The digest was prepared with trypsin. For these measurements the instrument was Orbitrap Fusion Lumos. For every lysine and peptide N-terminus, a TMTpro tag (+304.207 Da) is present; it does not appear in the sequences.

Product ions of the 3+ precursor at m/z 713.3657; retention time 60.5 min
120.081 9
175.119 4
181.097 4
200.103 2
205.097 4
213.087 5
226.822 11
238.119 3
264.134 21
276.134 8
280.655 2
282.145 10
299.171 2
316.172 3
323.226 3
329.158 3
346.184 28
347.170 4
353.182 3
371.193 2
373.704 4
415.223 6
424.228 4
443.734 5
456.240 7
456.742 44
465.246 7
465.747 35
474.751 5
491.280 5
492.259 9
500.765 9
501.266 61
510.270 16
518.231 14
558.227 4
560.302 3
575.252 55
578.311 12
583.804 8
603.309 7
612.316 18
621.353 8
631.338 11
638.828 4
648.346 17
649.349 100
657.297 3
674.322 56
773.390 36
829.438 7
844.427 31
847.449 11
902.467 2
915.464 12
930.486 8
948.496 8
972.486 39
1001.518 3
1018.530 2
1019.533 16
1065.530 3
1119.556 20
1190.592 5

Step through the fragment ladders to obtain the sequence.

Precursor at m/z 713.3657 and 3+, hence neutral mass 2137.075 Da.

y ladder, starting at 19.018 for water plus a proton, read from the C-terminus:
y1 175.119: +156.101 = R
y3 346.184: +171.065 = a gap that could be G + N
y5 518.231: +172.047 = a gap that could be D + G
y6 575.252: +57.021 = G
y7 674.322: +99.070 = V
y8 773.390: +99.068 = V
y9 844.427: +71.037 = A
y10 915.464: +71.037 = A
y11 972.486: +57.022 = G
y12 1119.556: +147.070 = F
y13 1190.592: +71.036 = A
Mass difference, last y ion to MH+: 947.49 = an open gap

Starting from a proton (1.007), the b series reads from the N-terminus:
b 491.280: +490.273 = a gap that could be W, or A + D, or E + G, after taking off the terminal +304.21
b 578.311: +87.031 = S
b 649.349: +71.038 = A
b 847.449: +198.100 = a gap that could be P + T
b 948.496: +101.047 = T
b 1019.533: +71.037 = A

Partial sequence: <gap 490.273>SA<gap 198.100>TAFGAAVVG<gap 172.047><gap 171.065>R.

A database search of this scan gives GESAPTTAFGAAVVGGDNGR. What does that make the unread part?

The gap of 490.273 is (tmtpro)-GE, calculated 490.271.
The gap of 198.100 is PT, calculated 198.100.
The gap of 172.047 is GD, calculated 172.048.
The gap of 171.065 is NG, calculated 171.064.
Whole peptide: calculated 2137.072 Da, measured 2137.075.

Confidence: secure
Fragment ions:
ion	m/z
immonium F	120.081
y1	175.119
int GAA	200.103
int FG	205.097
int AFG	276.134
int GAAV	299.171
y3-NH3	329.158
y3	346.184
int AFGA	347.170
int APTT	371.193
b2	491.280
y5	518.231
y6-NH3	558.227
b3-H2O	560.302
y6	575.252
b3	578.311
a4	621.353
b4-H2O	631.338
b4	649.349
y7-NH3	657.297
y7	674.322
y8	773.390
b6-H2O	829.438
y9	844.427
b6	847.449
y10	915.464
b7-H2O	930.486
b7	948.496
y11	972.486
b8-H2O	1001.518
b8	1019.533
y12	1119.556
y13	1190.592